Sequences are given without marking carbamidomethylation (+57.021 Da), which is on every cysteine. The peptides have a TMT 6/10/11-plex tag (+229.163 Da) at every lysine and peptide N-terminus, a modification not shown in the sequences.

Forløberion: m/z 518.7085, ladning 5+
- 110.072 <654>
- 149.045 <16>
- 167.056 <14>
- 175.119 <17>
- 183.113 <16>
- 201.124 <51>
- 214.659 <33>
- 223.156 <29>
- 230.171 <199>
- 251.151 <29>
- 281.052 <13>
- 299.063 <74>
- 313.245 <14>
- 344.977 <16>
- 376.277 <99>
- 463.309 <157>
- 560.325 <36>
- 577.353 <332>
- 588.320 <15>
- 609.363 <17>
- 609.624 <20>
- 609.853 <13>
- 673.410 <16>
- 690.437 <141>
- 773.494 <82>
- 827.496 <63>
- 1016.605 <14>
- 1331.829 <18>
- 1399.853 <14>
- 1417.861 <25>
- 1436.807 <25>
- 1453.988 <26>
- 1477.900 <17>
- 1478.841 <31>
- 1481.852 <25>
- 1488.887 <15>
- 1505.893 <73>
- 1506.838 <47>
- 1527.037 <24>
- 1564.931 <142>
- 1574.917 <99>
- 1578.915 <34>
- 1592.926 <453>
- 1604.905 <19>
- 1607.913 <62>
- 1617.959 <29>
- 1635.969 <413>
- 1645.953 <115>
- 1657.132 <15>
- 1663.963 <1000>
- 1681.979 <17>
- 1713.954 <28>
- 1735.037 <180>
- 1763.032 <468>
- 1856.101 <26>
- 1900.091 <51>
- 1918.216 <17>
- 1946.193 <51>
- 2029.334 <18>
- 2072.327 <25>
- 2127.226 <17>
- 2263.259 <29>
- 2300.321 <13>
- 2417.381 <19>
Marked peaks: 376.277 (y(1)+ +K); 463.309 (y(2)+ +S); 577.353 (y(3)+ +N); 690.437 (y(4)+ +L); 827.496 (y(5)+ +H); 773.494 (b(3)+ +AKD); 1331.829 (b(6)+ +SKN); 1505.893 (b(8)+ +SS); 1592.926 (b(9)+ +S); 1663.963 (b(10)+ +A); 1763.032 (b(11)+ +V); 1900.091 (b(12)+ +H); 2127.226 (b(14)+ +LN); 223.156 (y(2)-H2O++); 560.325 (y(3)-NH3+); 673.410 (y(4)-NH3+); 1574.917 (b(9)-H2O+); 1645.953 (b(10)-H2O+); 1477.900 (a(8)+); 1564.931 (a(9)+); 1635.969 (a(10)+); 1735.037 (a(11)+); 251.151 (HL internal); 110.072 (immonium H); 230.171 (cleaved tag)
ID: AKDSKNSSSAVHLNSK
Confidence in the match: 99%
Elemental formula: C100[13C]16H197N27[15N]4O34; Monoisotopic mass: 2588.5057 Da; Matched intensity: 83%; Bonds covered: 10 of 15; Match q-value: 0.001; From protein: Opioid growth factor receptor-like protein 1 (OGFRL1, Q5TC84); Measured neutral mass: 2588.506 Da; Order not shown by the fragments: A1-D3, S4-N6

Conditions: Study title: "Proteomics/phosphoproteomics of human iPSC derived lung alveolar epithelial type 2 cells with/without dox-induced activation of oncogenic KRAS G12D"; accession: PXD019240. This one is from Homo sapiens. Sample details: strain: iPSC line with NKX2-1 GFP and SFTPC tdTomato reporters; material: iPSC-derived alveolar epithelial type 2 cells; genotype: doxycycline-inducible KRAS G12D in AAVS1; extract: whole proteome; tmt mix: doxycycline vs vehicle. Proteins were proteolysed with trypsin. Instrument | Q Exactive HF-X. These are deconvoluted peaks, so an ion of higher charge, the precursor included, can appear at its 1+ m/z.